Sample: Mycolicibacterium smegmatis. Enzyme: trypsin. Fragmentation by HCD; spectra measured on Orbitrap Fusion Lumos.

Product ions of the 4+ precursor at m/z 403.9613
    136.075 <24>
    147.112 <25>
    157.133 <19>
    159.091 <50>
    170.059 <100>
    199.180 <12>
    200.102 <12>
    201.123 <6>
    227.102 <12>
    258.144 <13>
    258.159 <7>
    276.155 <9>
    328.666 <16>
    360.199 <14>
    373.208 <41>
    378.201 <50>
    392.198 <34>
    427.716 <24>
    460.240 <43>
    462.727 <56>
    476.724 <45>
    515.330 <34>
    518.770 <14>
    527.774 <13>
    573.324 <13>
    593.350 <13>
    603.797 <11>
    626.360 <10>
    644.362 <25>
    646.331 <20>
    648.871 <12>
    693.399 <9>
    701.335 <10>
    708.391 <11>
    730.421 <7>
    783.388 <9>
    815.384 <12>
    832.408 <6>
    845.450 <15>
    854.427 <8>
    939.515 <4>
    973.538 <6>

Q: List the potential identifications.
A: WVDRFAGHAISPEK, almost certain

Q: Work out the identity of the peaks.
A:
147.112,y1
159.091,immonium W
258.144,y2-H2O
258.159,a2
276.155,y2
373.208,y3
460.240,y4
476.724,b8-NH3²⁺
573.324,y5
644.362,y6
815.384,b7-NH3
832.408,b7

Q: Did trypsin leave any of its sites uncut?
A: 1 in total, after R4.

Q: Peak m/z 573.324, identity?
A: m/z: 573.324 | Ion: y5 | Description: the last 5 residues (ISPEK), charge 1+